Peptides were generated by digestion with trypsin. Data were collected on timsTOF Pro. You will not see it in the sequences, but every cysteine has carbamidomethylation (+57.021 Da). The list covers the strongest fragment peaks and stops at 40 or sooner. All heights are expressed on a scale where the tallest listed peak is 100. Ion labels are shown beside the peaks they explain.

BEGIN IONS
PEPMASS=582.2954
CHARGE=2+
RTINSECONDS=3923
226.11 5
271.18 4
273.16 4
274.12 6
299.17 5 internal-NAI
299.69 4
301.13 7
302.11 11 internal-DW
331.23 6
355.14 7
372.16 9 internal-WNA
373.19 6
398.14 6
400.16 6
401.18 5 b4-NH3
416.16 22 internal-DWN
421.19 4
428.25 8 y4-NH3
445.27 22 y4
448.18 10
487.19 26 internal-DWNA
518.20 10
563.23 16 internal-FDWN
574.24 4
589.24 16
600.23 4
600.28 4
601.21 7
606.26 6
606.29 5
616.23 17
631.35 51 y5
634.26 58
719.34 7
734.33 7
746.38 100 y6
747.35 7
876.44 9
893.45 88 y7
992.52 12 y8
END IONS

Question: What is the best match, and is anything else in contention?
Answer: GNVFDWNAIK, probability 0.99

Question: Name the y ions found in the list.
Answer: y4, y5, y6, y7 and y8.

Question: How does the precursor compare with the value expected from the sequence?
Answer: The m/z calculates to 582.2958, so the error is -0.7 ppm.

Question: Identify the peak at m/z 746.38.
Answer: The peak at m/z 746.38 is assigned to y6, which represents the last 6 residues (DWNAIK), charge 1+.

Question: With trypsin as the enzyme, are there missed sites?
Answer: None present.